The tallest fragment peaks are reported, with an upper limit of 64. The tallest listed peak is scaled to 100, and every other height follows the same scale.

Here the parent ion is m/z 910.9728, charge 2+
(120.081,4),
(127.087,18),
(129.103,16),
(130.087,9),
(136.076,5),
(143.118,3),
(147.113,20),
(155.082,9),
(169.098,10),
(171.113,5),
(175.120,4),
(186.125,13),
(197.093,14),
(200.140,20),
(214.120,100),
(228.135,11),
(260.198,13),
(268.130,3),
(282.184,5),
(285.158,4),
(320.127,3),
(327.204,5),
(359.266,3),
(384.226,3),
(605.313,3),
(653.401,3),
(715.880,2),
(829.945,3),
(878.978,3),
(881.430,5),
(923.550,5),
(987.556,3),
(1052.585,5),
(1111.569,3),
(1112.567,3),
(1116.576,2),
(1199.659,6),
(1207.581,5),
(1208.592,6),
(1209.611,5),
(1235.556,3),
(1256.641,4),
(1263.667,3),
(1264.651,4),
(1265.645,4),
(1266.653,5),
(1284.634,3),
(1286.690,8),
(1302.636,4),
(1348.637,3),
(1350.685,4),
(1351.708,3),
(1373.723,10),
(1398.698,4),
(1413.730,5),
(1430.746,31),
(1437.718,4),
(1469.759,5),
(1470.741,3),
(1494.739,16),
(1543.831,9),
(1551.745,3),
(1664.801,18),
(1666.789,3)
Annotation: 120.08 imm(F), 129.10 y1-H2O, 130.09 y1-NH3, 143.12 internal IG-CO, 147.11 y1, 171.11 internal IG, 186.13 a2, 197.09 b2-NH3, 200.14 internal NI-CO, 214.12 b2, 228.14 internal NI, 260.20 y2, 285.16 internal NIG, 327.20 b3, 359.27 y3, 384.23 b4, 653.40 y6-CH4SO, 878.98 parent-CH4SO²⁺, 923.55 y8-CH4SO, 1052.59 y9-CH4SO, 1199.66 y10-CH4SO, 1263.67 y10, 1284.63 b12-CH4SO, 1286.69 y11-CH4SO, 1348.64 b12, 1350.69 y11, 1373.72 y12-CH4SO, 1430.75 y13-CH4SO, 1437.72 y12, 1494.74 y13, 1543.83 y14-CH4SO
Putative IDs: {"VNIGSSFENRPM(ox)NVLK": "confident"}
Modified residues: oxidation on M12 | Chemical formula: C78H129N23O25S | Theoretical neutral mass: 1819.9251 Da | Share of listed intensity explained: 68% | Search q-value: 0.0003 | Residues the ladder does not order: V1-N2, F7-M12

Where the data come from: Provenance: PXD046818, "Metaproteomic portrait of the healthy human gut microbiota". Conditions of this sample: organism: human gut metagenome; material: feces; clinical group: healthy. The sample was digested using trypsin. Mass spectrometer orbitrap, fragmentation HCD.